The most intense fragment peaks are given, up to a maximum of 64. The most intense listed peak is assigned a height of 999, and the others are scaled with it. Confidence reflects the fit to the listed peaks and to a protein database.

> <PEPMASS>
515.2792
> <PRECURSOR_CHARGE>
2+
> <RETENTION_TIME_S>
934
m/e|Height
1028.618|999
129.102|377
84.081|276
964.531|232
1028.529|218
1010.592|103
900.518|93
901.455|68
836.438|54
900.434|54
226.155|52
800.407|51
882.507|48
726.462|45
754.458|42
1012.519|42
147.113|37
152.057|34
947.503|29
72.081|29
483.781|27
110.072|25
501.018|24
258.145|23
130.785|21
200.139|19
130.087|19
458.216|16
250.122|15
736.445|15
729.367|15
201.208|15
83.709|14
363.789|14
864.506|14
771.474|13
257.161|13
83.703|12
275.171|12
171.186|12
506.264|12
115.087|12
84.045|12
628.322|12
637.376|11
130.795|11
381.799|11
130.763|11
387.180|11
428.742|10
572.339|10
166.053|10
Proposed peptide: KTATAVAHCK (prob. 0.90)
Formula: C43H76N14O13S
Mass error: +0.1 ppm
Share of listed intensity explained: 29%
Protein: Small ribosomal subunit protein uS9 (RPS16, P62249)
Species: Homo sapiens
Residues whose order the peaks leave open: A5-V6
Peak identities: 129.10 y1-18, 84.08 imm. K-17, 901.46 y9, 800.41 y8, 147.11 y1, 72.08 imm. V, 110.07 imm. H, 130.09 y1-17, 458.22 y4, 250.12 y2, 729.37 y7, 628.32 y6, 387.18 y3, 572.34 b6

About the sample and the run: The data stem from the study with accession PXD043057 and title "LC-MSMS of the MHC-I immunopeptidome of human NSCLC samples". Sample: Homo sapiens. Conditions of this sample: material: lung tumor tissue; clinical group: non-small cell lung carcinoma; extract: MHC class I immunoprecipitation (W6/32), eluted peptides. Protease: none. The data come from orbitrap.